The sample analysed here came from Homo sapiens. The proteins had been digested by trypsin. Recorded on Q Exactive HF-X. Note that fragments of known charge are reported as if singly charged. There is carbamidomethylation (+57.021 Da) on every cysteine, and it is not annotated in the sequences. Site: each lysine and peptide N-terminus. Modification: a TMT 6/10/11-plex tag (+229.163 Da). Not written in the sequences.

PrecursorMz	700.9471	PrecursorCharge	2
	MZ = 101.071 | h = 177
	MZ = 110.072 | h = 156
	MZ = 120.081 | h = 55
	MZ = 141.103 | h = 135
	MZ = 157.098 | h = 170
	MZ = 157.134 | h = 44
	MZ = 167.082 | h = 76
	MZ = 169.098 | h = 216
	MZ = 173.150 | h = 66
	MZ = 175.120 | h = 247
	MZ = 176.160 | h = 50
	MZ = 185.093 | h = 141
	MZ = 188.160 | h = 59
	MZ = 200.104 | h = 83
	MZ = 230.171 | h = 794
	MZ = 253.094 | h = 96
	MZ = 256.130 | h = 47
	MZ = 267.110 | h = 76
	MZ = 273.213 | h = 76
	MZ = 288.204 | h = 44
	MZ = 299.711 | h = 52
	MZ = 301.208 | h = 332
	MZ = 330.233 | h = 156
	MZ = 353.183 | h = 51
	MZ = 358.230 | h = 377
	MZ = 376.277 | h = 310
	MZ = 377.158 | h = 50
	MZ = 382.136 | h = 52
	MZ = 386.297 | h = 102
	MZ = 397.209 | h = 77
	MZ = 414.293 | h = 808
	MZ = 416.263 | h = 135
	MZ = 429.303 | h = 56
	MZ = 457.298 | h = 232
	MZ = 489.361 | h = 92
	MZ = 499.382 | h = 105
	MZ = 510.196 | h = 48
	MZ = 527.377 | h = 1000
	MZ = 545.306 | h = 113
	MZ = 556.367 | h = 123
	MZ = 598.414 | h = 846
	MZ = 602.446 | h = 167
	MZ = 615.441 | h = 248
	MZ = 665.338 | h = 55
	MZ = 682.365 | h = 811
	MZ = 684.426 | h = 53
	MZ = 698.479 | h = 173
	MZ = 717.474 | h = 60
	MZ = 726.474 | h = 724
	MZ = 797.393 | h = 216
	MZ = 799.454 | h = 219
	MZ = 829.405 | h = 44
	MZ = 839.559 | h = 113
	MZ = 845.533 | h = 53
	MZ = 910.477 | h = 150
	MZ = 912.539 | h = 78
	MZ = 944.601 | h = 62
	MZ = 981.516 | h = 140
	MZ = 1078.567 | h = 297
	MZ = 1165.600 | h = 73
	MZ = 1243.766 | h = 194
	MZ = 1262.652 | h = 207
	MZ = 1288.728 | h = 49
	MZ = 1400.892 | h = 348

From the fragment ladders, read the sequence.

For the precursor at m/z 700.9471 in charge state 2+, the neutral mass is 1399.880 Da.

y ladder, starting at 19.018 for water plus a proton, read from the C-terminus:
y1 376.277: +357.259 = K(+229.16)
y2 489.361: +113.084 = L/I
y3 602.446: +113.085 = L/I
y4 717.474: +115.028 = D
y5 845.533: +128.059 = Q
y6 944.601: +99.068 = V
How far from the last y ion to MH+? 456.29 = possibly A + R, or L/I + N, or Q + V, after taking off the terminal +229.16

b series, read from the N-terminus, beginning at a proton (1.007):
b1 358.230: +357.223 = Q with the terminal +229.16
b2 457.298: +99.068 = V
b3 556.367: +99.069 = V
b4 684.426: +128.059 = Q
b5 799.454: +115.028 = D
b6 912.539: +113.085 = L/I
From: last b ion; to: whole peptide (MH+ - H2O); difference: 470.34 = possibly K(+229.16) + L/I

The matched peptide reads QVVQDLLK and has a calculated mass of 1399.880 Da. Caveat: nothing in these steps tells L from I.

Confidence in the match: very high, 99%
Ion assignments: {"230.17": "tag ion", "358.23": "b1", "1400.89": "precursor", "376.28": "y1", "457.30": "b2", "799.45": "b5", "101.07": "immonium Q", "602.45": "y3", "330.23": "a1", "556.37": "b3", "489.36": "y2", "912.54": "b6", "944.60": "y6", "717.47": "y4", "429.30": "a2", "845.53": "y5", "684.43": "b4"}